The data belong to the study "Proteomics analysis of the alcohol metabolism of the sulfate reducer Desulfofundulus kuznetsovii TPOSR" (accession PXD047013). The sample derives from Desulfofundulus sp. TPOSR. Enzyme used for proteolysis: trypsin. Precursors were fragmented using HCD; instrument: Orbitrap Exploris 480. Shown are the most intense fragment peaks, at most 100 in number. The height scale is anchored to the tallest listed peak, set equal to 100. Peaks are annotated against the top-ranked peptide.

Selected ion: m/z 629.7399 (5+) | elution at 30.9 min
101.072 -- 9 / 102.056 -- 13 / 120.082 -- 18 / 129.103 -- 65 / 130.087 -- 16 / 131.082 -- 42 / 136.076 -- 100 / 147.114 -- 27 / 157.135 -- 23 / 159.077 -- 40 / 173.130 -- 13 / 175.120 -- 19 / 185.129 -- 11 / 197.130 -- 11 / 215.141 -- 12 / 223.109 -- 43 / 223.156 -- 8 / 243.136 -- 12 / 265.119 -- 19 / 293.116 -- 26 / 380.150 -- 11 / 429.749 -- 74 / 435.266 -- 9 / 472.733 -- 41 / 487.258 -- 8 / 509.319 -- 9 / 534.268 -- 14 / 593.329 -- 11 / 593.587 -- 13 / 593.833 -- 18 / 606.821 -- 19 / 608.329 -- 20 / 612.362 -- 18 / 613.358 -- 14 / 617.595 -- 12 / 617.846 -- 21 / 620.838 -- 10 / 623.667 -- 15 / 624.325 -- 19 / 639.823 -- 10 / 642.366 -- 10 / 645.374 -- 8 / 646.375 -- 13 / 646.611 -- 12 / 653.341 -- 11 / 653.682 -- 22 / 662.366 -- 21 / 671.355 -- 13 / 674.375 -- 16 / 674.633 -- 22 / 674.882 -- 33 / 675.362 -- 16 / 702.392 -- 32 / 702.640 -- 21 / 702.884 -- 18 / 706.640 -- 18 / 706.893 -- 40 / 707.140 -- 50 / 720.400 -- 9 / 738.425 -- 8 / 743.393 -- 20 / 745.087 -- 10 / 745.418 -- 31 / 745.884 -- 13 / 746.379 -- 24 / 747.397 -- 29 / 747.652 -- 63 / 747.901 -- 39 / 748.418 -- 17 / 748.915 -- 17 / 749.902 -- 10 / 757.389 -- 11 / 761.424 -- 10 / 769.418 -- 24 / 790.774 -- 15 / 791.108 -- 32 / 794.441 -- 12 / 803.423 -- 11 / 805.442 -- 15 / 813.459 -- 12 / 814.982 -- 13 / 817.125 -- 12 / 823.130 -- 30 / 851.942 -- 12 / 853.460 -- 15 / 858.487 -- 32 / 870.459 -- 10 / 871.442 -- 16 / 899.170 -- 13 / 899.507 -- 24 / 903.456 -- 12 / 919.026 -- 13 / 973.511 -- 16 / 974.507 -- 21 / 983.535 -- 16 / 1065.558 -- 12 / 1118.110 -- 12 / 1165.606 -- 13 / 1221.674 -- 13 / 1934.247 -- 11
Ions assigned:
y1 +K: 147.114
y4 +GQW(+15.99): 534.268
y5 +K: 662.366
y6 +V: 761.424
y7 +P: 858.487
y7^2: 429.749
y8 +D: 973.511
y8^2: 487.258
y16^2: 919.026
y20^3: 745.087
y21^3 +H: 790.774
y22^3 +P: 823.130
b2 +AS: 159.077
y1-H2O: 129.103
y1-NH3: 130.087
y14-NH3^2: 805.442
a2: 131.082
SYE internal: 380.150
immonium Q: 101.072
immonium E: 102.056
immonium Y: 136.076
y21^3+i: 791.108
Leading candidate: ASYEINPHGPNQPIKLEGLIDPVKGQW(+15.99)K
How sure: 40%